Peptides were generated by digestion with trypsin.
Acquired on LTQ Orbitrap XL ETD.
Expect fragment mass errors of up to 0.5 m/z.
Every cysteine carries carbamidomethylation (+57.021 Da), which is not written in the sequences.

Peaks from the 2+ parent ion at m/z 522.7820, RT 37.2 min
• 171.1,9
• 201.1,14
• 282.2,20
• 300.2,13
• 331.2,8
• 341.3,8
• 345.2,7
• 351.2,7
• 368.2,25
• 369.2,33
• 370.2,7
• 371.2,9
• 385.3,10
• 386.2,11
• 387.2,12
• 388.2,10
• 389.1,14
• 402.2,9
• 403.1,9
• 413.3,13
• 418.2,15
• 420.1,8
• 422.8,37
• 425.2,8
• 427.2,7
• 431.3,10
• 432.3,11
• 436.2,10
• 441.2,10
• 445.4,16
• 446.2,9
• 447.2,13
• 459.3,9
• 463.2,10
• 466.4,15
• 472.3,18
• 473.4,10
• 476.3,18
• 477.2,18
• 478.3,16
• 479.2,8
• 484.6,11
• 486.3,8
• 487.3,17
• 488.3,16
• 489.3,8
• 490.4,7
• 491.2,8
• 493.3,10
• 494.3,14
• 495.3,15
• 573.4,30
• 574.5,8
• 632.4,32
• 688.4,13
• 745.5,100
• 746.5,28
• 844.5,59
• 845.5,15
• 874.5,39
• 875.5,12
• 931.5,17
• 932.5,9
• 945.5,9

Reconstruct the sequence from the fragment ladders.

Converting the precursor at m/z 522.7820 (2+) to neutral mass gives 1043.549 Da.

y series, read from the C-terminus, starting from water plus a proton (19.018):
y? 476.3: +457.3 = a gap that this step does not resolve
y? 573.4: +97.1 = P
y? 688.4: +115.0 = D
y? 745.5: +57.1 = G
y? 844.5: +99.0 = V
y? 931.5: +87.0 = S
From the end of the y ladder to the whole peptide (MH+): 113.1 = L/I

Stepping through the b ions from the N-terminus, beginning from a proton (1.007):
b2 201.1: +200.1 = perhaps A + E, or L/I + S, or T + V (order unknown)
b3 300.2: +99.1 = V
b5 472.3: +172.1 = perhaps A + T, or D + G (order unknown)

From these steps alone: LSVGDP{457.3}. Read L as L or I.

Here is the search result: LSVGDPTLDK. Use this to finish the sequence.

The gap of 457.3 is TLDK, calculated 457.254.
The peptide's calculated mass is 1043.550 Da.

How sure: 99%
Annotation:
ion	m/z
b2	201.1
b3-18	282.2
b3	300.2
y8(2+)	422.8
y4-17	459.3
y9(2+)	466.4
b5	472.3
y4	476.3
y5	573.4
y5 isotope	574.5
y6	688.4
y7	745.5
y7 isotope	746.5
y8	844.5
y8 isotope	845.5
y9	931.5
y9 isotope	932.5